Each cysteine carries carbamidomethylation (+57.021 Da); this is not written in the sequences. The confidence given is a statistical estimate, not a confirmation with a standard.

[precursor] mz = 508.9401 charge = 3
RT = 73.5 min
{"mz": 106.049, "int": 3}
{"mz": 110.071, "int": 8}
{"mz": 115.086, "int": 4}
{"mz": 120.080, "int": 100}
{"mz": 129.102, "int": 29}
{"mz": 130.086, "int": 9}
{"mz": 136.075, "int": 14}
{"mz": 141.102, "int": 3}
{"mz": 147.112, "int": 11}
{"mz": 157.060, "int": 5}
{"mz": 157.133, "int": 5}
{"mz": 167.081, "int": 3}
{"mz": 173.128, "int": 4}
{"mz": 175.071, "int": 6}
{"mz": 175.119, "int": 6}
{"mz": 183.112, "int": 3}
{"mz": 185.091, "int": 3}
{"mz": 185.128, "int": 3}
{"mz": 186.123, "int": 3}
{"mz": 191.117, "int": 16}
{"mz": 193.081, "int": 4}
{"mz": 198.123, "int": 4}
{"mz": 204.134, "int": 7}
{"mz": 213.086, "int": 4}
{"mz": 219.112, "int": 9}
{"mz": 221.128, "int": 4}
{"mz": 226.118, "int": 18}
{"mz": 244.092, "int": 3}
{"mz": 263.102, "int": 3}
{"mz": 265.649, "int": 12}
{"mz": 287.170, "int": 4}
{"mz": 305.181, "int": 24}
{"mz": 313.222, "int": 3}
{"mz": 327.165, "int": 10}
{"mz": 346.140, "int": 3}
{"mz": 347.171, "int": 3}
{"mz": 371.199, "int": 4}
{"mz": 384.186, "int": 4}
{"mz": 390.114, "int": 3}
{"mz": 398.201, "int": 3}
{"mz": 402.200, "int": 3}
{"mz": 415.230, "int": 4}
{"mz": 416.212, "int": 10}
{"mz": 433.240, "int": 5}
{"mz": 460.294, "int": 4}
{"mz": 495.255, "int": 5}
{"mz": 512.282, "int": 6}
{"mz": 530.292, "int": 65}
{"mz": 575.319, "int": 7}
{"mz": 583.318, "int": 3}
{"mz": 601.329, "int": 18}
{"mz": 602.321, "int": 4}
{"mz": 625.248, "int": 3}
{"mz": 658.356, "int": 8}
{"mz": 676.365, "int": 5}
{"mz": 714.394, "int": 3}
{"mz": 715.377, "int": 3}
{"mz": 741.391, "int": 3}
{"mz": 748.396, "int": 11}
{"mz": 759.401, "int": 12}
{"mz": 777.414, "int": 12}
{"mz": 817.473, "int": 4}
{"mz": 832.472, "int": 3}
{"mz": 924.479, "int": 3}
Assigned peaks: 147.112 is y1, 204.134 is y2, 305.181 is y3, 433.240 is y4, 530.292 is y5, 265.649 is y5^2, 601.329 is y6, 748.396 is y7, 313.222 is b3, 460.294 is b4, 575.319 is b5, 676.365 is b6, 777.414 is b7, 924.479 is b8, 129.102 is y1-18, 130.086 is y1-17, 186.123 is y2-18, 287.170 is y3-18, 415.230 is y4-18, 416.212 is y4-17, 512.282 is y5-18, 583.318 is y6-18, 658.356 is b6-18, 759.401 is b7-18, 157.133 is int LA-28, 185.128 is int LA, 191.117 is int AF-28, 198.123 is int PQ-28, 219.112 is int AF, 226.118 is int PQ, 263.102 is int FD, 327.165 is int PQT, 384.186 is int PQTG, 398.201 is int APQT, 120.080 is immonium F
Peptide call: KLAFDTTFAPQTGK, probability 99%
Modifications: none
Formula: C70H109N17O21
Monoisotopic mass: 1523.7984 Da
Matched intensity: 79%
Bond coverage: 11 of 13
Taxon: Mytilus edulis
Measured neutral mass: 1523.798 Da
Cleavage: one end was not made by the enzyme
Order taken from the database: K1-A3

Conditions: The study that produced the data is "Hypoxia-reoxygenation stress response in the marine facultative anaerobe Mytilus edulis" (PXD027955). Sample from Mytilus edulis. Sample details: material: digestive gland mitochondria; extract: phosphoprotein enrichment; treatment: normoxic control. The proteins underwent trypsin digestion. Measured on Q Exactive.